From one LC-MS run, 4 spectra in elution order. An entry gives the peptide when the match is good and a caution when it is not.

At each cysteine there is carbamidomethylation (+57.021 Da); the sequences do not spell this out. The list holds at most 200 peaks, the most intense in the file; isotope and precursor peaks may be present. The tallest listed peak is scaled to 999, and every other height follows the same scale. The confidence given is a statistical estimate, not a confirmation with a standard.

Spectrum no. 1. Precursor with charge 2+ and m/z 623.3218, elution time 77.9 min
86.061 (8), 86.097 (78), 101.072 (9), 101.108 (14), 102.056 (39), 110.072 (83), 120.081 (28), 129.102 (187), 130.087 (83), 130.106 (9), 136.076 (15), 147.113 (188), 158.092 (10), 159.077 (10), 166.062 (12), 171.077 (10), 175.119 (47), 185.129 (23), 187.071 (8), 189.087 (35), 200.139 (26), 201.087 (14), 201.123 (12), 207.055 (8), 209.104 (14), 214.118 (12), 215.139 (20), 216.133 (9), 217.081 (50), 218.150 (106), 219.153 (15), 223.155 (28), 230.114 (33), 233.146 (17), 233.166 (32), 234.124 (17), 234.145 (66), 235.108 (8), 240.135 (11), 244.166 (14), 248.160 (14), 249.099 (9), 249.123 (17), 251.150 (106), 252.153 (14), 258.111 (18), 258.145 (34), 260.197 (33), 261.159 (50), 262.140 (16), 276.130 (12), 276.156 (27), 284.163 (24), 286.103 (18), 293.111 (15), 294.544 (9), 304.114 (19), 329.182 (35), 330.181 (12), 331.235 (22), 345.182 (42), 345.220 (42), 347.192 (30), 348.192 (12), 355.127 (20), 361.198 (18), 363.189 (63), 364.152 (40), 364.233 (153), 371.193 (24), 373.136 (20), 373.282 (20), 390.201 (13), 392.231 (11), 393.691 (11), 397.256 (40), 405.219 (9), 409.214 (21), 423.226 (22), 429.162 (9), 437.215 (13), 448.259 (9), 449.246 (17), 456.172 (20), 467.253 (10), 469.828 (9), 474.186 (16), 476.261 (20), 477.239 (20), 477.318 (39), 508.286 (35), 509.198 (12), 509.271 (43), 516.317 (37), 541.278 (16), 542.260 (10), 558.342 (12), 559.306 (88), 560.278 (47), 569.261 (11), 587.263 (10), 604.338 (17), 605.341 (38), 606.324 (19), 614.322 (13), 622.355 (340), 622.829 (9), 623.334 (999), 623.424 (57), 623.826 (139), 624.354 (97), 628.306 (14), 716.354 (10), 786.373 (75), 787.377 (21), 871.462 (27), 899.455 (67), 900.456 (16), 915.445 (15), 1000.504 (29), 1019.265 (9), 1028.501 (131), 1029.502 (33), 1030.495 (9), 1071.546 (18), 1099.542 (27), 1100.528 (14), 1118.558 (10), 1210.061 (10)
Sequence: VNREESAIEAK
Match probability: 0.75
Peak annotations: {"147.113": "y1", "129.102": "y1-H2O", "1028.501": "b9", "218.150": "y2", "130.087": "y1-NH3", "86.097": "L/I immonium", "786.373": "b7", "899.455": "b8", "102.056": "E immonium", "329.182": "y3-H2O", "1029.502": "b9 13C", "347.192": "y3", "1000.504": "a9", "871.462": "a8", "1099.542": "b10", "200.139": "y2-H2O", "787.377": "b7 13C", "1071.546": "a10", "900.456": "b8 13C", "219.153": "y2 13C", "101.108": "K immonium", "628.306": "b5", "614.322": "precursor-H2O 2+", "214.118": "b2", "348.192": "y3 13C", "201.123": "y2-NH3", "393.691": "b7 2+", "130.106": "y1-H2O 13C"}

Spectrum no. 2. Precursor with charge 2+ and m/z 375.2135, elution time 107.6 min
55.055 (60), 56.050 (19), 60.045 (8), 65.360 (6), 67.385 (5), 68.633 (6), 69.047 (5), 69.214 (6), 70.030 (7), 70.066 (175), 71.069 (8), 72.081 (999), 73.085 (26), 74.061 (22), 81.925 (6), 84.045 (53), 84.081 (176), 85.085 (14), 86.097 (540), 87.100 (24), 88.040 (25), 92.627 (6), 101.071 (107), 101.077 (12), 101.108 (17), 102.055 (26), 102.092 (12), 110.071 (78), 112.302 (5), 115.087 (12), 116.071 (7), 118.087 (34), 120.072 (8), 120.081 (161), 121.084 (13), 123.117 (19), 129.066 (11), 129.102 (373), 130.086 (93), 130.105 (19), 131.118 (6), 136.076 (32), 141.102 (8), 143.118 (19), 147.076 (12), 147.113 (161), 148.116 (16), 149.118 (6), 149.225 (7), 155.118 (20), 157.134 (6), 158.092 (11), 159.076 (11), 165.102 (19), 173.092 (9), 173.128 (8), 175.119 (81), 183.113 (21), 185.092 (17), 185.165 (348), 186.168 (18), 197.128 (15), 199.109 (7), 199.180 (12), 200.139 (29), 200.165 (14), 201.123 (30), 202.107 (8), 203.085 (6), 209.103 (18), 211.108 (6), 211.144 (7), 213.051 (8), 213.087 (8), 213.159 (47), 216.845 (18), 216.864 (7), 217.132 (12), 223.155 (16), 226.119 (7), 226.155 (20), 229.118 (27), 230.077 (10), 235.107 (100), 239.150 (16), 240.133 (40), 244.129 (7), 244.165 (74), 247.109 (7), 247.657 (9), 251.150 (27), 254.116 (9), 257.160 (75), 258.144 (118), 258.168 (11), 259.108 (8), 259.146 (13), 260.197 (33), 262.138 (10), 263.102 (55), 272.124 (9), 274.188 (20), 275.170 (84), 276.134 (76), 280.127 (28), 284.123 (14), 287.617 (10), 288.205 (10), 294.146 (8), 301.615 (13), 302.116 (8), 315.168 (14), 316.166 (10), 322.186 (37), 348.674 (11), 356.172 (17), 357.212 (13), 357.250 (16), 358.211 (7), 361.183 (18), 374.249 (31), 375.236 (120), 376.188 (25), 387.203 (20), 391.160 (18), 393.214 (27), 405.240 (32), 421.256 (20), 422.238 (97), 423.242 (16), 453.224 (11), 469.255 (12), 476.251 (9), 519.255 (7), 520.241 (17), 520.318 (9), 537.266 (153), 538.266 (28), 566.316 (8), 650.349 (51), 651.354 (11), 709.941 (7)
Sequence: VISGM[Oxidation]VK
Match probability: 0.25
Peak annotations: {"72.081": "V immonium", "86.097": "L/I immonium", "129.102": "y1-H2O", "185.165": "a2", "84.081": "K-NH3 immonium", "147.113": "y1", "537.266": "y5", "258.144": "int. ISG", "130.086": "y1-NH3", "650.349": "y6", "213.159": "b2", "240.133": "int. ISG-H2O", "201.123": "int. IS", "538.266": "y5 13C", "393.214": "y3", "73.085": "V immonium 13C", "87.100": "L/I immonium 13C", "183.113": "int. IS-H2O", "130.105": "y1-H2O 13C", "391.160": "int. SGM[Oxidation]V", "186.168": "a2 13C", "101.108": "K immonium", "520.241": "y5-NH3", "148.116": "y1 13C", "85.085": "K-NH3 immonium 13C", "259.146": "int. ISG 13C", "357.212": "b4", "651.354": "y6 13C", "173.128": "int. IS-CO", "60.045": "S immonium", "519.255": "y5-H2O", "247.109": "int. M[Oxidation]V"}

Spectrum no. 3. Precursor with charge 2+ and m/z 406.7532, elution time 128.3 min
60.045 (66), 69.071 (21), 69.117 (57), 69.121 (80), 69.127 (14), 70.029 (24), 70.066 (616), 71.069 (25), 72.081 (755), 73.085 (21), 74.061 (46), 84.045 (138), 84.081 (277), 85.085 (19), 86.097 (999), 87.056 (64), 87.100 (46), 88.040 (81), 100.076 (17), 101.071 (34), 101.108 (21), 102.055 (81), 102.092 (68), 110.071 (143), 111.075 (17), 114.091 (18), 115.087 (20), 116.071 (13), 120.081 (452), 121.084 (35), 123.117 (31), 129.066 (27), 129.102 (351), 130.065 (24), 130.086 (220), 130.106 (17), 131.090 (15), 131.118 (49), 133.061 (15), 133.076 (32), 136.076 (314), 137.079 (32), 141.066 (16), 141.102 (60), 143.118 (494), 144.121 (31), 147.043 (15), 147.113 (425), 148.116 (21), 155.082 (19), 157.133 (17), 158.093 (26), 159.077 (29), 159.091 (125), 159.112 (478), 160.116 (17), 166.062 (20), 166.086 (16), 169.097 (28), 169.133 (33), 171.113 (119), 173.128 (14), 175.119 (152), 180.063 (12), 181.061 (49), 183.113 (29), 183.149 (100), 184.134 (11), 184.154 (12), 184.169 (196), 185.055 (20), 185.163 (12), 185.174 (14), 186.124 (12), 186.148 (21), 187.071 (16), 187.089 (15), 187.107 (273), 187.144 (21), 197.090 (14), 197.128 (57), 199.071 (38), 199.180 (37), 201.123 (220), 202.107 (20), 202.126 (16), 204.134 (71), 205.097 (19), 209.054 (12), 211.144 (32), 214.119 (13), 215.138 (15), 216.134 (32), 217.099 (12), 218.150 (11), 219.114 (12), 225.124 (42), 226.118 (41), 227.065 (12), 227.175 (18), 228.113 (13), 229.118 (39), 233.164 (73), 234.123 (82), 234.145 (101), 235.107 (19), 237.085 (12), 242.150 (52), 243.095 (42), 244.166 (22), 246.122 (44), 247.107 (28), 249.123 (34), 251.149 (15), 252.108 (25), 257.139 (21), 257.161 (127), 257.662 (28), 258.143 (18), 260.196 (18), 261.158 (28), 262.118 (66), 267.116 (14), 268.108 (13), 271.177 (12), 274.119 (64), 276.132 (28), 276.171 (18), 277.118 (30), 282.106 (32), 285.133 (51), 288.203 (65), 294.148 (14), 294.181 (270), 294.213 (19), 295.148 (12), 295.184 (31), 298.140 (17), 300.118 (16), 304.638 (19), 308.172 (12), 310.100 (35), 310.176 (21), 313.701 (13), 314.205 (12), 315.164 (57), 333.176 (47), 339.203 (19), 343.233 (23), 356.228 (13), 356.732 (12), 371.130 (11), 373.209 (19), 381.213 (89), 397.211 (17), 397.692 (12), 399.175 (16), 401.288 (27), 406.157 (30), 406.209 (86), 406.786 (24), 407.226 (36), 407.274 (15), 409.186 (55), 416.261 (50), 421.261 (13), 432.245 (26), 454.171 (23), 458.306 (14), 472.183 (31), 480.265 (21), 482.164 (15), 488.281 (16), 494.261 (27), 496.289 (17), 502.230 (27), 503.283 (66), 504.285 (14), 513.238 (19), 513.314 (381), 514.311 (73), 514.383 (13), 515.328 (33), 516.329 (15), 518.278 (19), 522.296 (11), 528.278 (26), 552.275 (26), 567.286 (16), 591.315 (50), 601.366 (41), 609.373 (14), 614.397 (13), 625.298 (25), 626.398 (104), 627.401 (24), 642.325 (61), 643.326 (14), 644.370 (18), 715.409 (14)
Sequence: SVLPQLR
Match probability: 0.60
Peak annotations: {"86.097": "L/I immonium", "72.081": "V immonium", "70.066": "P immonium", "159.112": "a2", "513.314": "y4", "187.107": "b2", "175.119": "y1", "84.045": "Q-NH3 immonium", "257.161": "y4 2+", "626.398": "y5", "60.045": "a1", "288.203": "y2", "416.261": "y3", "87.100": "L/I immonium 13C", "101.071": "Q immonium", "257.662": "y4 2+ 13C", "169.097": "b2-H2O", "158.093": "y1-NH3", "71.069": "P immonium 13C", "627.401": "y5 13C", "73.085": "V immonium 13C", "339.203": "int. LPQ", "160.116": "a2 13C", "496.289": "y4-NH3", "609.373": "y5-NH3", "313.701": "y5 2+", "271.177": "y2-NH3"}

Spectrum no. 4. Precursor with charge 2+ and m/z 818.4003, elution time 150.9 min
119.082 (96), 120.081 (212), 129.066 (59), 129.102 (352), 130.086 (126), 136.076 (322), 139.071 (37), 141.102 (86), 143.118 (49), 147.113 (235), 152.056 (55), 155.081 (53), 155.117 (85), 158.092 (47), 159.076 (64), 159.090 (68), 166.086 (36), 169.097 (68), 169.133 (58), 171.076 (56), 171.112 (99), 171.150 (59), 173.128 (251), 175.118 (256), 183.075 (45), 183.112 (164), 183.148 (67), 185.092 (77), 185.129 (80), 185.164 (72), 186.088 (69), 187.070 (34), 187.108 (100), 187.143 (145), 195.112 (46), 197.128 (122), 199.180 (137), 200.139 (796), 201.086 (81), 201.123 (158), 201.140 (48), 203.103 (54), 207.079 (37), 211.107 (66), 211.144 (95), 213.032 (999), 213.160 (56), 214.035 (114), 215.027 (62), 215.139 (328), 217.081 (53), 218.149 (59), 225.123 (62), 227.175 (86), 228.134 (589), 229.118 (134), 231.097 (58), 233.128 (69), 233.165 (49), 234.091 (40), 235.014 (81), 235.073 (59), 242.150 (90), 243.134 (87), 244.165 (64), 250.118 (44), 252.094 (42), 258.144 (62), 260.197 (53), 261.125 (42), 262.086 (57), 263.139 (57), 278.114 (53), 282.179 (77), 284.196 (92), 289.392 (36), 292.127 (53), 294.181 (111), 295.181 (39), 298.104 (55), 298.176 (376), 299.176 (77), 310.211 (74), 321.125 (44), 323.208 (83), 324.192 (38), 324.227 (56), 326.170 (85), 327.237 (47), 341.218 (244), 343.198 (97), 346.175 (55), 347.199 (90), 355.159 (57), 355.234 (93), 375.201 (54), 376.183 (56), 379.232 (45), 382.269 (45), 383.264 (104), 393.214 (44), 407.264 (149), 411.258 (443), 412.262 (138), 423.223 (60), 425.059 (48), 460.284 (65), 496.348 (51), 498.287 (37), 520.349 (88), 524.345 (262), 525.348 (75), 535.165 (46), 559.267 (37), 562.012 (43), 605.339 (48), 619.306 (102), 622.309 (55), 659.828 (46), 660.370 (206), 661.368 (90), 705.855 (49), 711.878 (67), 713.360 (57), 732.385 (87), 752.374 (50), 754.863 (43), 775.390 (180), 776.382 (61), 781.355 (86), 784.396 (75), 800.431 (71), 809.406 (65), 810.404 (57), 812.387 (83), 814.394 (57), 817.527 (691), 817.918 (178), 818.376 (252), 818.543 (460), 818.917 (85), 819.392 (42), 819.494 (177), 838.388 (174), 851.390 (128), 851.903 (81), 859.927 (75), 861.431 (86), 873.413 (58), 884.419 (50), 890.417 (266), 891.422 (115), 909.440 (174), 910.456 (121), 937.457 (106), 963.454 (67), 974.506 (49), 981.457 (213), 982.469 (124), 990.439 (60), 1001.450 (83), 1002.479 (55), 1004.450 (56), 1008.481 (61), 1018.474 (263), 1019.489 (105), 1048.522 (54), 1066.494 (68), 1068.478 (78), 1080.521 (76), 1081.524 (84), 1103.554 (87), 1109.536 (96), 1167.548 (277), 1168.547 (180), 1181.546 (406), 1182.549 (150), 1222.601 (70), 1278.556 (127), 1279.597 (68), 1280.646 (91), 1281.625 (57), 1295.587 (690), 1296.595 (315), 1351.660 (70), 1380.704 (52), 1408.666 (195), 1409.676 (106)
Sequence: unidentified

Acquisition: Species: Danio rerio. Enzyme: trypsin. Which instrument? Q Exactive.